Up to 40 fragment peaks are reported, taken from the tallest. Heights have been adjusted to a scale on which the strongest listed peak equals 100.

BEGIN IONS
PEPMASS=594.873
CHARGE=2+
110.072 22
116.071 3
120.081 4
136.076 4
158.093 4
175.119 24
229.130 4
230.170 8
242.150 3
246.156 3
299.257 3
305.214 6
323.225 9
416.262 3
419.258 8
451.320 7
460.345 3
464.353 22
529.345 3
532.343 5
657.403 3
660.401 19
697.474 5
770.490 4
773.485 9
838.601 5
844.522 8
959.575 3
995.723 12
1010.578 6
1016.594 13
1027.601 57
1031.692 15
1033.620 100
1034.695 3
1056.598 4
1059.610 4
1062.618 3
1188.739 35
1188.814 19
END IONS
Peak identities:
158.093,y(1)-NH3
175.119,y(1)
229.130,y(2)-NH3
242.150,int. AVA
246.156,y(2)
305.214,intact tag
416.262,y(4)
419.258,b(1)
529.345,y(5)
532.343,b(2)
657.403,y(6)
660.401,b(3)
770.490,y(7)
773.485,b(4)
844.522,b(5)
1188.739,parent
Candidates, best first:
* [TMTpro]-NLQLAVAR, probability 99%
Mods: a TMTpro tag on the N-terminus
Molecular formula: C46[13C]7H94N14[15N]2O14
Calculated mass: 1187.7311 Da
Share of listed intensity explained: 30%
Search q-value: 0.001
Protein: Sodium channel protein type 7 subunit alpha (SCN7A, Q01118)
Neutral mass: 1187.731 Da
Order taken from the database: none

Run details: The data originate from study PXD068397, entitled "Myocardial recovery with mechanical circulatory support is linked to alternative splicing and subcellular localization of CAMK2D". The biological material was derived from Homo sapiens. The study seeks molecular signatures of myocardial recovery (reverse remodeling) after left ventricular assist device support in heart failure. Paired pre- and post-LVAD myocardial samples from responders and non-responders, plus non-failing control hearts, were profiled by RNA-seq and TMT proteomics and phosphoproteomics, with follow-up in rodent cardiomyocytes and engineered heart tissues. The protease used was trypsin. Instrument | Q Exactive HF-X. Fragment peaks have been charge-reduced to 1+ wherever their charge could be determined.